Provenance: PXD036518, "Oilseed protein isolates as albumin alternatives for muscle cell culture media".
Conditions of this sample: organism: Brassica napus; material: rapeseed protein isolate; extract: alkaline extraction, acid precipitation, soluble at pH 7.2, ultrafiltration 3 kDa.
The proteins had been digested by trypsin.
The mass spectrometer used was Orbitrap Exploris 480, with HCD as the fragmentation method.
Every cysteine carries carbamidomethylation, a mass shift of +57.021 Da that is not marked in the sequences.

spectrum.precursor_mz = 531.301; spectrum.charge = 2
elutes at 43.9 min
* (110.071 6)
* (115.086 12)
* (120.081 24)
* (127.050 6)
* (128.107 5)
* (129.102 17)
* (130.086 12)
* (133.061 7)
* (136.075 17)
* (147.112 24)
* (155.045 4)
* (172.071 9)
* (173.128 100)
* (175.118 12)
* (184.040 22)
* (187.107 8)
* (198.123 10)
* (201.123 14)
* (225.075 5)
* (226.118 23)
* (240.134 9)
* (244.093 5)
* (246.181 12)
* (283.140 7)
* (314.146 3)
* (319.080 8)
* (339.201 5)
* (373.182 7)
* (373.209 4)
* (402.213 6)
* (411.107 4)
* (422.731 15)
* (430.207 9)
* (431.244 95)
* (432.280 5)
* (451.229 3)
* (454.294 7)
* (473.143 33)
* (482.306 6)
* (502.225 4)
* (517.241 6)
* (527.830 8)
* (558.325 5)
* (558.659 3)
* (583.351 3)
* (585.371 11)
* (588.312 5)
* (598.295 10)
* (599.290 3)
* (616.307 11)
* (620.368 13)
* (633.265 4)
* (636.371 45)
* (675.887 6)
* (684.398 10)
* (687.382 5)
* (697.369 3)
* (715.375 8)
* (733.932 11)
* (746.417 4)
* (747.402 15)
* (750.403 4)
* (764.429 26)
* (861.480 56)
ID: SIPQGFSVVK (confidence 0.99)
Mods: none
Formula: C49H80N12O14
Calculated monoisotopic mass: 1060.5917 Da
Matched intensity: 63%
Cleavages seen: 6 of 9
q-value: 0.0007
Precursor neutral mass: 1060.587 Da
Cleavage: one end was not made by the enzyme
Order not shown by the fragments: S1-I2, G5-F6, S7-V8
Peak identities:
* (110.071 6) <?>
* (115.086 12) <?>
* (120.081 24) <Imm-F>
* (127.050 6) <?>
* (128.107 5) <?>
* (129.102 17) <y1-H2O>
* (130.086 12) <y1-NH3>
* (133.061 7) <?>
* (136.075 17) <?>
* (147.112 24) <y1>
* (155.045 4) <?>
* (172.071 9) <?>
* (173.128 100) <a2>
* (175.118 12) <?>
* (184.040 22) <?>
* (187.107 8) <internal SV>
* (198.123 10) <internal PQ-CO>
* (201.123 14) <b2>
* (225.075 5) <?>
* (226.118 23) <internal PQ>
* (240.134 9) <?>
* (244.093 5) <?>
* (246.181 12) <y2>
* (283.140 7) <internal PQG>
* (314.146 3) <?>
* (319.080 8) <?>
* (339.201 5) <internal IPQ>
* (373.182 7) <?>
* (373.209 4) <?>
* (402.213 6) <?>
* (411.107 4) <?>
* (422.731 15) <y8-NH3^2+>
* (430.207 9) <internal PQGF>
* (431.244 95) <y8^2+>
* (432.280 5) <y4>
* (451.229 3) <?>
* (454.294 7) <?>
* (473.143 33) <?>
* (482.306 6) <?>
* (502.225 4) <?>
* (517.241 6) <internal PQGFS>
* (527.830 8) <?>
* (558.325 5) <?>
* (558.659 3) <?>
* (583.351 3) <?>
* (585.371 11) <?>
* (588.312 5) <?>
* (598.295 10) <?>
* (599.290 3) <?>
* (616.307 11) <internal PQGFSV>
* (620.368 13) <?>
* (633.265 4) <?>
* (636.371 45) <y6>
* (675.887 6) <?>
* (684.398 10) <?>
* (687.382 5) <?>
* (697.369 3) <?>
* (715.375 8) <?>
* (733.932 11) <?>
* (746.417 4) <y7-H2O>
* (747.402 15) <y7-NH3>
* (750.403 4) <?>
* (764.429 26) <y7>
* (861.480 56) <y8>